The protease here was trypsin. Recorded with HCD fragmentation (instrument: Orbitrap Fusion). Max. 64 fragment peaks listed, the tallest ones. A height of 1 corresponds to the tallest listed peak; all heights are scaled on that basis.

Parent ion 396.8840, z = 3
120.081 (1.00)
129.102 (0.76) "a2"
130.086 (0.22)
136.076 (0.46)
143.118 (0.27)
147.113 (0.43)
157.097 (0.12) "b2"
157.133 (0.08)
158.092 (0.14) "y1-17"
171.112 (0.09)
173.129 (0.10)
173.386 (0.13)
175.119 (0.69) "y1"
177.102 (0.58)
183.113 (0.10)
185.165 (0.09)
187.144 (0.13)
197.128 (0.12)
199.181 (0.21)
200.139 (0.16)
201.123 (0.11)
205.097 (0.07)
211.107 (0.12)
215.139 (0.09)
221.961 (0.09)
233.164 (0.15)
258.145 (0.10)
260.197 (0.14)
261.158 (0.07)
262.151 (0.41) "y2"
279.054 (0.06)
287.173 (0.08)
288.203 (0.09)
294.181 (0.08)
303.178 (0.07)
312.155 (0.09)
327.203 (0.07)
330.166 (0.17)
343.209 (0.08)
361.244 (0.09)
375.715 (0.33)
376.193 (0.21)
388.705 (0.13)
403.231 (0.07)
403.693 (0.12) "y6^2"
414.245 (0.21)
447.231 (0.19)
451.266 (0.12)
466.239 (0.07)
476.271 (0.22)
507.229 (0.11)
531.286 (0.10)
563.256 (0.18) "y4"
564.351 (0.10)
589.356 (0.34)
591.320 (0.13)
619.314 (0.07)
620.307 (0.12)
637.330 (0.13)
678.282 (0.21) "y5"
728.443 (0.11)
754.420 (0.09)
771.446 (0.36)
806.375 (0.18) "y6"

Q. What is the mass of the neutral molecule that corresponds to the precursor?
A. 1187.630 Da, from (m/z − 1.00728) × 3.

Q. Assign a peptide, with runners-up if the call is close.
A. VGIIKDWDSR [high]

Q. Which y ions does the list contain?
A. y1, y2, y4, y5 and y6.

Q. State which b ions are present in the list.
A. b2.